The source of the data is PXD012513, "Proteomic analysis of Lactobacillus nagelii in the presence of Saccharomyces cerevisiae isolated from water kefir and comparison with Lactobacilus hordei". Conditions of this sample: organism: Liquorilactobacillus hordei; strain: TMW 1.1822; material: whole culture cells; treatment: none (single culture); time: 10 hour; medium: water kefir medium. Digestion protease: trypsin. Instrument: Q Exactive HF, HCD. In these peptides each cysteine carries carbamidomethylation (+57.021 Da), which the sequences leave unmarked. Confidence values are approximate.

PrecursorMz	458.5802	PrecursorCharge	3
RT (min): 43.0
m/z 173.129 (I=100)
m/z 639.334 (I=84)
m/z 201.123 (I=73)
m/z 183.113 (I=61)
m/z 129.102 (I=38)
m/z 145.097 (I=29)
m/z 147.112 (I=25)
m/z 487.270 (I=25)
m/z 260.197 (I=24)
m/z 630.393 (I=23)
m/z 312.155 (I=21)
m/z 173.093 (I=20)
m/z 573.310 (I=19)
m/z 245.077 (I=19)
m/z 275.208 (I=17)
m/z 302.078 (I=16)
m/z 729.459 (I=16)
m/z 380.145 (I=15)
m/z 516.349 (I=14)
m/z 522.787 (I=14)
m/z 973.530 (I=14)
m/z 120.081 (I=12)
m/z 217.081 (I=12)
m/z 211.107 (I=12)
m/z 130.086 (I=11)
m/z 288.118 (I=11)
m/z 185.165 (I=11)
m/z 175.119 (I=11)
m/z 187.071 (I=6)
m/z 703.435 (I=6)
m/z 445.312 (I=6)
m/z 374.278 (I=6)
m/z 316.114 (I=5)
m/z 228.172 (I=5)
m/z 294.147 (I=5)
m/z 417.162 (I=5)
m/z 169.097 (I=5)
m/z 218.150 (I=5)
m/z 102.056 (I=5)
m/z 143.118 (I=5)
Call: EVTADEVNAAVKK
Confidence in the match: 0.99
Lower-ranked matches: n/a
Modifications: none; Error: -0.8 ppm; Backbone bonds with an ion: 10 of 12; Source protein: Glyceraldehyde-3-phosphate dehydrogenase (BSQ49_03160, A0A3Q8CSH0); Species: Liquorilactobacillus hordei; Measured neutral mass: 1372.719 Da; Order taken from the database: E1-V2, D5-E6
Fragment matches:
102.056: a1
129.102: y1-18
130.086: y1-17
147.112: y1
201.123: a2
211.107: b2-18
275.208: y2
288.118: int TAD
312.155: b3-18
316.114: int ADE
374.278: y3
417.162: int TADE
445.312: y4
487.270: y9^2
516.349: y5
522.787: y10^2
573.310: y11^2
630.393: y6
729.459: y7
973.530: y9